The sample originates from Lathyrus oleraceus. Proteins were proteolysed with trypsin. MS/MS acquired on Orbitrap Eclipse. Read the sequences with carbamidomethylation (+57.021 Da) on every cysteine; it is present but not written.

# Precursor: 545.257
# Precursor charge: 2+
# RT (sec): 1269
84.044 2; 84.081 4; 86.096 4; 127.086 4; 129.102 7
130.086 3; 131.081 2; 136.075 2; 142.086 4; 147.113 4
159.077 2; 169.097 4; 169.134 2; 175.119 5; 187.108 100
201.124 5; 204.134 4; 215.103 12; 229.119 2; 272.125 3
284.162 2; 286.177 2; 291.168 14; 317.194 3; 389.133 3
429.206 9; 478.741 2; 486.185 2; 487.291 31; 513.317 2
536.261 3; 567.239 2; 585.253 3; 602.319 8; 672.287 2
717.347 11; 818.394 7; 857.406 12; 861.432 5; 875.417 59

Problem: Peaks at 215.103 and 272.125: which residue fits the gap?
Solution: It works out to 57.022, which fits glycine (G) (residue mass 57.021).

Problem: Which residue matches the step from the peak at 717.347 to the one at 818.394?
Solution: Observed 101.047, residue mass 101.048, matched to threonine (T).

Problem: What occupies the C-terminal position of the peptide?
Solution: K, lysine.

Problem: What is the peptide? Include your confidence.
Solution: DVGTDDPVSGK (prob. 99%)

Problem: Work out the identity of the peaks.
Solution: 147.113 (y1); 204.134 (y2); 291.168 (y3); 487.291 (y5); 602.319 (y6); 717.347 (y7); 818.394 (y8); 875.417 (y9); 215.103 (b2); 272.125 (b3); 129.102 (y1-H2O); 130.086 (y1-NH3); 857.406 (y9-H2O); 429.206 (y9-H2O²⁺); 478.741 (y10-H2O²⁺); 187.108 (a2); 536.261 (p-H2O²⁺); 131.081 (int(GT-CO)); 159.077 (int(GT)); 284.162 (int(PVS)); 389.133 (int(GTDD)); 84.081 (K-NH3 immonium)

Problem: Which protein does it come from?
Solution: Embryo defective 1703 (KIW84_045466, A0A9D4XNW4, Pisum sativum), residues 394 to 404.